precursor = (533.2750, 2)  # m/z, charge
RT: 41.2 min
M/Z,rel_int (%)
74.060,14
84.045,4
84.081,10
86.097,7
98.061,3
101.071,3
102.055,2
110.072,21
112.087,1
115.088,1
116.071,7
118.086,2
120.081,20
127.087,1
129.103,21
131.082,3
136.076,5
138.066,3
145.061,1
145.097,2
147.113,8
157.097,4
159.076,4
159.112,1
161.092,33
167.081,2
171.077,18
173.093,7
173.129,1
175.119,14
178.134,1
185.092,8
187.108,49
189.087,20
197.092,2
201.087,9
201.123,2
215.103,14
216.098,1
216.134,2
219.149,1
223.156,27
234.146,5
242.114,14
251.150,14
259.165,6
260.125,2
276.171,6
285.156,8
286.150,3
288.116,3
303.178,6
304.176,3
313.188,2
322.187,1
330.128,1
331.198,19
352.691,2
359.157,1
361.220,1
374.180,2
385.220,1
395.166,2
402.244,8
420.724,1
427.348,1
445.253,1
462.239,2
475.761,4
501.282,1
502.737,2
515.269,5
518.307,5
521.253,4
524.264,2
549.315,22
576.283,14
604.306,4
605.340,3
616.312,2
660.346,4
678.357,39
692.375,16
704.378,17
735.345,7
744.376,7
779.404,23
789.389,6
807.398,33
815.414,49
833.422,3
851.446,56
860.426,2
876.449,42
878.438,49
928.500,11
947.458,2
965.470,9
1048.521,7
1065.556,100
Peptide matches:
1) DVFKNMPSK [0.99]
Modified residues: none; Elemental formula: C47H76N12O14S; Theoretical neutral mass: 1064.5325 Da; Precursor mass error: +2.8 ppm; Bond coverage: 8 of 8; Residues the ladder does not order: none
Annotated peaks:
851.446: y7
187.108: a2
129.103: y1-H2O
120.081: immonium F
331.198: y3
704.378: y6
215.103: b2
576.283: y5
84.081: immonium K-NH3
147.113: y1
735.345: b6
234.146: y2
475.761: y8++
521.253: int. FKNM
604.306: b5
313.188: y3-H2O
462.239: y4
352.691: y6++
216.134: y2-H2O
524.264: precursor-H2O++
197.092: b2-H2O
Another precursor seems to contribute: TSAEEFVQR/2 at m/z 533.76, with y1 175.119, b2 189.087, b3 260.125, y2 303.178, y3 402.244, y4 549.315, y5 678.357, y6 807.398, y7 878.438, y8 965.470

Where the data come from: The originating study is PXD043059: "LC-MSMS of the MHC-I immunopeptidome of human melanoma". Sample: Homo sapiens. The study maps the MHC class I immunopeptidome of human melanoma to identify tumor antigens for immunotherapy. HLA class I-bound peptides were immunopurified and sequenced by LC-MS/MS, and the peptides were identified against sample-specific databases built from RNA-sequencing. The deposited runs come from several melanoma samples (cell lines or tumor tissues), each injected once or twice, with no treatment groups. Recorded for this sample: extract: MHC class I immunoprecipitated peptides. Protease: none. Mass spectrometer used: orbitrap.